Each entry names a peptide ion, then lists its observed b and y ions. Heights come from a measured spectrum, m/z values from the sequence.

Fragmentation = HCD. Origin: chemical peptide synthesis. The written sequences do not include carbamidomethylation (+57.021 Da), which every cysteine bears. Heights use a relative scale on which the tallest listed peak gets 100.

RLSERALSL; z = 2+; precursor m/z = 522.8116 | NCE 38
x 132.1019 I 36 label y1; x 219.1339 I 89 label y2; x 270.1924 I 13 label b2;
x 321.6877 I 77 label b5++; x 332.2180 I 3 label y3; x 357.2063 I 28 label b6++;
x 413.7483 I 31 label b7++; x 457.2643 I 61 label b8++; x 486.2671 I 48 label b4;
x 559.3562 I 25 label y5; x 688.3988 I 11 label y6; x 775.4308 I 100 label y7;
x 826.4894 I 3 label b7; x 888.5149 I 83 label y8

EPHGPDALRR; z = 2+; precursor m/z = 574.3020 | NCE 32
x 175.1190 I 31 label y1; x 364.1616 I 7 label b3; x 392.7249 I 8 label y7++;
x 421.1830 I 3 label b4; x 461.2543 I 85 label y8++; x 487.2462 I 3 label b9++;
x 509.7807 I 100 label y9++; x 515.3412 I 22 label y4; x 633.2627 I 4 label b6;
x 727.4210 I 5 label y6; x 784.4424 I 13 label y7; x 921.5013 I 3 label y8;
x 973.4850 I 9 label b9

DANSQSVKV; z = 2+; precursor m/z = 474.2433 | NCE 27
x 118.0863 I 15 label y1; x 187.0713 I 73 label b2; x 246.1812 I 77 label y2;
x 280.6738 I 1 label y5++; x 301.1143 I 17 label b3; x 324.1898 I 2 label y6++;
x 345.2496 I 10 label y3; x 381.2112 I 15 label y7++; x 388.1463 I 13 label b4;
x 415.7038 I 2 label b8++; x 416.7298 I 4 label y8++; x 432.2816 I 33 label y4;
x 516.2049 I 5 label b5; x 560.3402 I 20 label y5; x 603.2369 I 6 label b6;
x 647.3723 I 65 label y6; x 702.3053 I 6 label b7; x 761.4152 I 100 label y7;
x 830.4003 I 1 label b8; x 832.4523 I 2 label y8

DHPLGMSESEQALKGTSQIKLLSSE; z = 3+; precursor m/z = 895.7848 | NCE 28
x 148.0604 I 3 label y1; x 235.0925 I 3 label y2; x 253.0931 I 100 label b2;
x 322.1245 I 2 label y3; x 350.1459 I 5 label b3; x 463.2299 I 8 label b4;
x 520.2514 I 3 label b5; x 548.2926 I 3 label y5; x 606.2535 I 2 label b11++;
x 641.7720 I 5 label b12++; x 645.8668 I 4 label y12++; x 651.2919 I 2 label b6;
x 676.3876 I 8 label y6; x 698.3141 I 2 label b13++; x 738.3239 I 1 label b7;
x 790.8723 I 1 label b15++; x 841.3961 I 1 label b16++; x 909.9940 I 3 label y17++;
x 948.9415 I 3 label b18++; x 1004.5623 I 2 label y9; x 1005.4835 I 8 label b19++;
x 1018.0313 I 5 label y19++; x 1069.5310 I 4 label b20++; x 1112.0623 I 11 label y21++;
x 1126.0730 I 2 label b21++; x 1162.6313 I 7 label y11; x 1168.6044 I 4 label y22++;
x 1182.6150 I 2 label b22++; x 1211.4998 I 2 label b11; x 1217.1307 I 56 label y23++;
x 1282.5369 I 3 label b12; x 1290.7263 I 4 label y12; x 1395.6208 I 2 label b13